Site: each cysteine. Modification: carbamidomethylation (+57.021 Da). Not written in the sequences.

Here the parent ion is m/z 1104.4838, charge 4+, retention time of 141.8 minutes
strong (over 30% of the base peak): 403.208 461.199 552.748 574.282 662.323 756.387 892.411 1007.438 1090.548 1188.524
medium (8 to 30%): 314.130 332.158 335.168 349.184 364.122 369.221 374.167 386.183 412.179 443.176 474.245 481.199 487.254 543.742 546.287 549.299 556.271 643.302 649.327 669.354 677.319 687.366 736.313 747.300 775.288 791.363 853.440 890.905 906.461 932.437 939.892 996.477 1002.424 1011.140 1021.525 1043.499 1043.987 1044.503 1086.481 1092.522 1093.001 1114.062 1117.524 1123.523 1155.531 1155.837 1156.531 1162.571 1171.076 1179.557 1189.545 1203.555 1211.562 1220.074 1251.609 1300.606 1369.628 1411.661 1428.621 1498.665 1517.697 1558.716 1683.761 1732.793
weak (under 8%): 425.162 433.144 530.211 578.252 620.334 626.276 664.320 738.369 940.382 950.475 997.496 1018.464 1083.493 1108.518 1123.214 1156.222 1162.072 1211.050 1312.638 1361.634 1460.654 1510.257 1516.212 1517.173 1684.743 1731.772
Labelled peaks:
m/z 314.130: int PDT
m/z 332.158: b3
m/z 364.122: int S[Phospho]PV
m/z 374.167: int PFE
m/z 386.183: y3-NH3
m/z 403.208: y3
m/z 412.179: int PGQE
m/z 433.144: int S[Phospho]PPA
m/z 443.176: int PDTE
m/z 461.199: b4
m/z 474.245: y4
m/z 487.254: int PFEI
m/z 543.742: y10-H2O++
m/z 546.287: a5
m/z 552.748: y10++
m/z 556.271: b5-H2O
m/z 574.282: b5
m/z 662.323: y6
m/z 669.354: b6-H2O
m/z 687.366: b6
m/z 756.387: b7-H3PO4
m/z 791.363: y7
m/z 853.440: b8-H3PO4
m/z 890.905: y17-H3PO4++
m/z 892.411: y8
m/z 939.892: y17++
m/z 1007.438: y9
m/z 1018.464: y20-H3PO4++
m/z 1021.525: b10-H3PO4
m/z 1086.481: y10-H2O
m/z 1188.524: b11-H3PO4
m/z 1203.555: y11
m/z 1220.074: b23-H3PO4++
m/z 1300.606: y12
m/z 1369.628: y13-H3PO4
m/z 1498.665: y14-H3PO4
m/z 1516.212: y29-H3PO4++
m/z 1683.761: y16-H3PO4
Proposed peptide: SPFEIIS[Phospho]PPAS[Phospho]PPEMTGQRVPSAPGQES[Phospho]PVPDTESTAPMR [likely, 80%]

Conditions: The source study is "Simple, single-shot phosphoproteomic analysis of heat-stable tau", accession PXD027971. The study covers Macaca mulatta and Rattus norvegicus. Proteins were subjected to digestion with trypsin. Source instrument: Q Exactive.